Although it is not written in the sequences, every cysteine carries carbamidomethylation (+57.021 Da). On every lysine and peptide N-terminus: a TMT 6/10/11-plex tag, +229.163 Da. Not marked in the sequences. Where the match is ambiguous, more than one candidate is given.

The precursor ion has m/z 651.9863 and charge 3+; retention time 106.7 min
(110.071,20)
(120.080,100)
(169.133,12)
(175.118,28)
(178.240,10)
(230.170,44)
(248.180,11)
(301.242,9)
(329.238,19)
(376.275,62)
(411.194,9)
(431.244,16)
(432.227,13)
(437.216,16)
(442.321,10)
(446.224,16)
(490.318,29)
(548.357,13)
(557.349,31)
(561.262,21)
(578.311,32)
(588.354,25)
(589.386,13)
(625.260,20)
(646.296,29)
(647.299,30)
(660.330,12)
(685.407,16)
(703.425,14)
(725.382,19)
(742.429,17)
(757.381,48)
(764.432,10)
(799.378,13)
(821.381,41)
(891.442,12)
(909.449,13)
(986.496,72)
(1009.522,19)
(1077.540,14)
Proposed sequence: VLDQGEDFPVSEM[Oxidation]SR - confident
Modifications: oxidation on M13 | Share of listed intensity explained: 52% | Protein match: Endoplasmic reticulum resident protein 29 (ERP29, A0ABI8AEB0) | Species: Felis catus | Observed mass: 1952.937 Da
Ion assignments: immonium F 120.080; b7 986.496; y7-64 757.381; cleaved tag 230.170; y7 821.381; b3 557.349; y1 175.118; y5-64 561.262; y5 625.260; b1 329.238; b5 742.429; b4 685.407; y6-64 660.330; b2 442.321; a1 301.242; y7^2 411.194

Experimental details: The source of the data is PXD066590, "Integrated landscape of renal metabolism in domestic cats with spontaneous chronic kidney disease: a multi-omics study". The sample was obtained from Felis catus. Sample details: material: kidney cortex. Peptides were generated by digestion with trypsin. Source instrument: Orbitrap Fusion Lumos.